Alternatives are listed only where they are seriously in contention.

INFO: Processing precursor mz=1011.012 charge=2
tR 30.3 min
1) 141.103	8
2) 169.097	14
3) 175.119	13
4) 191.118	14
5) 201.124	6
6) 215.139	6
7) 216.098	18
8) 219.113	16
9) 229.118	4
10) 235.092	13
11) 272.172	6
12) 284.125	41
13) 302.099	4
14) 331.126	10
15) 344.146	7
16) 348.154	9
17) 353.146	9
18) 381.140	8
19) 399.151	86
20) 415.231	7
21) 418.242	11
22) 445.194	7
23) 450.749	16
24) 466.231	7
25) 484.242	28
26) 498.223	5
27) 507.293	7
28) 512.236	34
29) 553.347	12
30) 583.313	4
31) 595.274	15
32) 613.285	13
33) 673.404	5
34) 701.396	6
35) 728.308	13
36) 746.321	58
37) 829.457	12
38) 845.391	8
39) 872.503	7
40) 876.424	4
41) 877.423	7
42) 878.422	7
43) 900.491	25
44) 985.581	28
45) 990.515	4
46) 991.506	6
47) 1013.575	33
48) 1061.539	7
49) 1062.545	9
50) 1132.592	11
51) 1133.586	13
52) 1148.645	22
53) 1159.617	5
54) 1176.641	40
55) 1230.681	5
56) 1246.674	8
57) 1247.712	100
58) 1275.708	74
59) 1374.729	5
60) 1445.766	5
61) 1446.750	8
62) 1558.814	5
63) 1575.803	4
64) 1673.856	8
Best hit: RGSITSVQAIYVPADDLTD - very strong
Modified residues: none
Chemical formula: C87H141N23O32
Calculated mass: 2020.0113 Da
Share of listed intensity explained: 66%
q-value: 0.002
Precursor neutral mass: 2020.009 Da
Specificity: one end was not made by the enzyme
Order not fixed by the main ion series: R1-V7, P13-D15, T18-D19
Annotation:
1247.712 → a12
399.151 → internal PADD
1275.708 → b12
746.321 → y7
284.125 → internal PAD
1176.641 → b11
512.236 → internal PADDL
1013.575 → b10
985.581 → a10
900.491 → b9
1148.645 → a11
450.749 → b9 2+
613.285 → internal PADDLT
728.308 → y7-H2O
235.092 → y2
829.457 → b8
845.391 → y8
1673.856 → b16
344.146 → internal DDL
507.293 → b10 2+
445.194 → y4-H2O
701.396 → b7
673.404 → a7
1558.814 → b15
1159.617 → b11-NH3
302.099 → internal ADD

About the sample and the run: The analysed material came from Nitrospira moscoviensis. Recorded for this sample: strain: M-1; genome: NZ_CP011801.1; material: cells; medium: NOB mineral salts medium with nitrite; setting: membrane bioreactor, steady state; extract: membrane protein fraction (DDM solubilised). Proteins were cut into peptides with trypsin. Instrument of acquisition: Q Exactive.